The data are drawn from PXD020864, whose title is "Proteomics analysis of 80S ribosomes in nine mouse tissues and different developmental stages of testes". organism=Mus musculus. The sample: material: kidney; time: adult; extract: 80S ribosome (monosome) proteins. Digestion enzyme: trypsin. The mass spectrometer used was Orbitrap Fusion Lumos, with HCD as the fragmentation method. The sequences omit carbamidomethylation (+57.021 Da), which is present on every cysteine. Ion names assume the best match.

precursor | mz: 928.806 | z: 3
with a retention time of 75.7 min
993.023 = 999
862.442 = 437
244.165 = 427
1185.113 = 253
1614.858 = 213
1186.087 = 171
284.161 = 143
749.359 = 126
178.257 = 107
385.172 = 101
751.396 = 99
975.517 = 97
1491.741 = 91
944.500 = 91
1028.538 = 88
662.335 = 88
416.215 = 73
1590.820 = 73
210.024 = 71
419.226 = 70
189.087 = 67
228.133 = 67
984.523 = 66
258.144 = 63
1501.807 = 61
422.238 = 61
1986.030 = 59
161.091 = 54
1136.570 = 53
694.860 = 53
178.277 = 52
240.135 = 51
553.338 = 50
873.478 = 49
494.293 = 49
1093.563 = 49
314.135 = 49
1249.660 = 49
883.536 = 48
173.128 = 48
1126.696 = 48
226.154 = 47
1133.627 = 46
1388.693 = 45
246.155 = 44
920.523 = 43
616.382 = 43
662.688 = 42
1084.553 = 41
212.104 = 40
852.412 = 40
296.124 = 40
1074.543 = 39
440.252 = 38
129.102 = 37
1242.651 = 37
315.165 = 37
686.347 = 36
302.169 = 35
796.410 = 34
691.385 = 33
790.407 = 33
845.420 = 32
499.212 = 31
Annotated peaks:
246.155 → y2
616.382 → y5
873.478 → y7
1133.627 → y9
1491.741 → y12
1590.820 → y13
944.500 → y16++
993.023 → y17++
1028.538 → y18++
1136.570 → y20++
1185.113 → y21++
189.087 → b2
302.169 → b3
416.215 → b4
984.523 → y17-NH3++
1084.553 → y19-NH3++
284.161 → b3-H2O
161.091 → a2
296.124 → PSE-H2O internal
314.135 → PSE internal
315.165 → SIN internal
385.172 → PSEA internal
ID: TSINPSEAPPSIVNEDFLQELKEAR - 99%
Monoisotopic mass: 2783.3978 Da | Matched intensity: 43% | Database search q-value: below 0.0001 | Source protein: Alkyldihydroxyacetonephosphate synthase, peroxisomal (Agps, Q8C0I1) | Position in protein: 135-159